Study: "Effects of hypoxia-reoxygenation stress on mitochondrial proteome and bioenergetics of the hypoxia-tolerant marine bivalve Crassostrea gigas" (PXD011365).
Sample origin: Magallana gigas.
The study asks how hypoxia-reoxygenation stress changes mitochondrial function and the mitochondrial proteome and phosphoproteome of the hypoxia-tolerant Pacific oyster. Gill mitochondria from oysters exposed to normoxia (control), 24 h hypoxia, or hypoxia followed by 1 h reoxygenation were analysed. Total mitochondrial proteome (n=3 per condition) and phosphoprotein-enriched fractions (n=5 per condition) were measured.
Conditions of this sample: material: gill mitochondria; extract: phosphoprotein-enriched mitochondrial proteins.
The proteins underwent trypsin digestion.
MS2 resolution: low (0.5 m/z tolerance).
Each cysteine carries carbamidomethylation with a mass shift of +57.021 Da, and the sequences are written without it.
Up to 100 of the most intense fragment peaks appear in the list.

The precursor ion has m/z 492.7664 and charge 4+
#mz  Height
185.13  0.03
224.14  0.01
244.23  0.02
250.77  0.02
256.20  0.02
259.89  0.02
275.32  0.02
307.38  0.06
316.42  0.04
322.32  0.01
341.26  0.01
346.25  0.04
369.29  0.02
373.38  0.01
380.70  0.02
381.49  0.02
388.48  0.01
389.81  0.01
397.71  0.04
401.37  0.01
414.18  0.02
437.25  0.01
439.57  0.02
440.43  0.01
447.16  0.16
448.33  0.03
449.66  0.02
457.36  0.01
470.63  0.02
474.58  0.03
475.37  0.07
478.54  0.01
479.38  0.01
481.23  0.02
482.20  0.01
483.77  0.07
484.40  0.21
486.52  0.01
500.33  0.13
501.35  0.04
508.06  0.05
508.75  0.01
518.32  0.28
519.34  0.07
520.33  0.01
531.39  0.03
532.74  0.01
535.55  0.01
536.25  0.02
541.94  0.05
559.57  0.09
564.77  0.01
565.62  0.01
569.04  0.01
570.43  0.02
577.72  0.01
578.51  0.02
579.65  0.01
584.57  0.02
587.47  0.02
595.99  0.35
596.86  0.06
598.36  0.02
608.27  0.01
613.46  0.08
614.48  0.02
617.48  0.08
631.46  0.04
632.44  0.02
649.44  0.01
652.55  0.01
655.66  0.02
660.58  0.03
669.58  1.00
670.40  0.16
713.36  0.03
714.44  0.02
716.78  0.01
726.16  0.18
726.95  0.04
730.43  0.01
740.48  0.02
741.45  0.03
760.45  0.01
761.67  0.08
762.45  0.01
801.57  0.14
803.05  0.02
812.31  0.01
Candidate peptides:
1) AKDLNKEVYEFLATAGAK - 99%
PTMs: none | Formula: C89H142N22O28 | Intensity explained: 57% | Bonds covered: 7 of 17 | Precursor neutral mass: 1967.036 Da
Fragment annotation:
* 275.32 = y3
* 346.25 = y4
* 447.16 = y5
* 448.33 = y5 isotope
* 484.40 = b12^3
* 500.33 = y6-H2O
* 518.32 = y6
* 519.34 = y6 isotope
* 531.39 = b9^2
* 595.99 = b10^2
* 613.46 = y7-H2O
* 614.48 = y7-H2O isotope
* 631.46 = y7
* 632.44 = y7 isotope
* 669.58 = b11^2
* 726.16 = b12^2